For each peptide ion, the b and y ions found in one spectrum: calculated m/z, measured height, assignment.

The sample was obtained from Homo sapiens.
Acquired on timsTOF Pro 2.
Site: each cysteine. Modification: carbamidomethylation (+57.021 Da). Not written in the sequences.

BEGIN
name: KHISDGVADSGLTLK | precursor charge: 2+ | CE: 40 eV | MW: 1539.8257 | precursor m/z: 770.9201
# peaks
1) 260.20 / 0.68 = y2
2) 531.35 / 0.24 = y5
3) 581.30 / 0.65 = b5
4) 618.38 / 0.09 = y6
5) 638.33 / 0.68 = b6
6) 804.45 / 1.00 = y8
7) 923.46 / 0.60 = b9
8) 960.54 / 0.56 = y10
9) 1075.56 / 0.66 = y11
10) 1162.59 / 0.37 = y12
11) 1275.68 / 0.32 = y13
12) 1281.64 / 0.34 = b13
END

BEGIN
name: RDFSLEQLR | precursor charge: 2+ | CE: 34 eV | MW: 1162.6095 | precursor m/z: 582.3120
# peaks
1) 416.26 / 0.24 = y3
2) 506.24 / 0.56 = b4
3) 545.30 / 1.00 = y4
4) 619.32 / 0.61 = b5
5) 658.39 / 0.69 = y5
6) 745.42 / 0.31 = y6
7) 748.36 / 0.86 = b6
8) 876.42 / 0.21 = b7
9) 892.49 / 0.94 = y7
10) 989.51 / 0.88 = b8
11) 1007.52 / 0.48 = y8
END

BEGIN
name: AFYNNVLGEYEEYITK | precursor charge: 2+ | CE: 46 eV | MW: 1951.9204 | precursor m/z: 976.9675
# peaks
1) 248.16 / 0.75 = y2
2) 361.24 / 0.32 = y3
3) 382.18 / 0.65 = b3
4) 496.22 / 0.44 = b4
5) 524.31 / 0.65 = y4
6) 610.26 / 0.80 = b5
7) 653.35 / 0.59 = y5
8) 709.33 / 0.85 = b6
9) 782.39 / 0.70 = y6
10) 822.41 / 0.81 = b7
11) 945.46 / 0.79 = y7
12) 1008.48 / 0.20 = b9
13) 1074.50 / 0.60 = y8
14) 1131.52 / 0.56 = y9
15) 1171.54 / 0.61 = b10
16) 1244.60 / 1.00 = y10
17) 1300.58 / 0.50 = b11
18) 1343.67 / 0.45 = y11
19) 1457.72 / 0.23 = y12
20) 1571.76 / 0.38 = y13
END

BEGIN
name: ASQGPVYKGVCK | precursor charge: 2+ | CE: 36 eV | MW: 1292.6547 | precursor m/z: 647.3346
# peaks
1) 287.14 / 1.00 = b3
2) 307.14 / 0.55 = y2
3) 344.16 / 0.43 = b4
4) 441.21 / 0.45 = b5
5) 463.23 / 0.65 = y4
6) 591.33 / 0.30 = y5
7) 703.34 / 0.39 = b7
8) 754.39 / 0.44 = y6
9) 853.46 / 0.28 = y7
10) 888.46 / 0.32 = b9
11) 950.51 / 0.88 = y8
12) 987.53 / 0.35 = b10
13) 1007.53 / 1.00 = y9
14) 1147.56 / 0.34 = b11
15) 1222.62 / 0.21 = y11
END

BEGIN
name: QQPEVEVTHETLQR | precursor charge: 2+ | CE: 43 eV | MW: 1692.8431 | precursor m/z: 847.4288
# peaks
1) 416.26 / 0.58 = y3
2) 483.22 / 0.52 = b4
3) 517.31 / 0.34 = y4
4) 582.29 / 0.46 = b5
5) 646.35 / 0.45 = y5
6) 711.33 / 0.06 = b6
7) 783.41 / 1.00 = y6
8) 884.46 / 0.06 = y7
9) 911.45 / 0.39 = b8
10) 983.53 / 0.31 = y8
11) 1112.57 / 0.70 = y9
12) 1211.64 / 0.33 = y10
13) 1278.60 / 0.36 = b11
14) 1340.68 / 0.20 = y11
15) 1437.73 / 0.32 = y12
END

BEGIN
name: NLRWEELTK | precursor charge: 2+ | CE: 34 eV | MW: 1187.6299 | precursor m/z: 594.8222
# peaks
1) 384.24 / 0.71 = b3
2) 570.31 / 1.00 = b4
3) 699.36 / 0.70 = b5
4) 805.41 / 0.62 = y6
5) 828.40 / 0.78 = b6
6) 941.48 / 0.58 = b7
7) 1042.53 / 0.64 = b8
END

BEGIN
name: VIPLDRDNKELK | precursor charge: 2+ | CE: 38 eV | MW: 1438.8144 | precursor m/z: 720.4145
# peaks
1) 260.20 / 0.99 = y2
2) 631.38 / 0.76 = y5
3) 809.45 / 1.00 = b7
4) 902.51 / 0.38 = y7
5) 1051.59 / 0.09 = b9
6) 1180.63 / 0.61 = b10
7) 1227.67 / 0.45 = y10
8) 1293.72 / 0.19 = b11
END